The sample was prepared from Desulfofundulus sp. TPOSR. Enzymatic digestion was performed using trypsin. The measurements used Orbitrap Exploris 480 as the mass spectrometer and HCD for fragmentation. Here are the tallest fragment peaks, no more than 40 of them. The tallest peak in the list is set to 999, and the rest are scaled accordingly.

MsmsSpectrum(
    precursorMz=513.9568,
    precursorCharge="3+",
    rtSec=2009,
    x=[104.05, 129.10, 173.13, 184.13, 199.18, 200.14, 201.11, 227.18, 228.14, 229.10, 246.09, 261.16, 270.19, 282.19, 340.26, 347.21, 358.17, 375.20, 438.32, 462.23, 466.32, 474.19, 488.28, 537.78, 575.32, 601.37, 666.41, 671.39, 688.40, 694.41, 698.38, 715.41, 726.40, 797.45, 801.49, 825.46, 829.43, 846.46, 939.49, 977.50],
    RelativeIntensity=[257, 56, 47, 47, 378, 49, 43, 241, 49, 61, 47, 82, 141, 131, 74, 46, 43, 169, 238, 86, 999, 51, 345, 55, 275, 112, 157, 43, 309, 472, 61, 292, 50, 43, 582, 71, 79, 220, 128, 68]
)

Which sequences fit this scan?
RLPVPMMNILNGGK [confident]

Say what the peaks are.
y3: 261.16
y4: 375.20
y5: 488.28
y6: 601.37
y7: 715.41
y8: 846.46
y9: 977.50
y10 2+: 537.78
b2: 270.19
b3 2+: 184.13
b4: 466.32
b5 2+: 282.19
b6: 694.41
b7: 825.46
b8: 939.49
y1-H2O: 129.10
y4-NH3: 358.17
y7-NH3: 698.38
y8-NH3: 829.43
a4: 438.32
a6: 666.41
internal IL-CO: 199.18
internal NI-CO: 200.14
internal PM-CO: 201.11
internal IL: 227.18
internal NI: 228.14
internal PM: 229.10
internal MN: 246.09
internal PMMN: 474.19
Imm-M: 104.05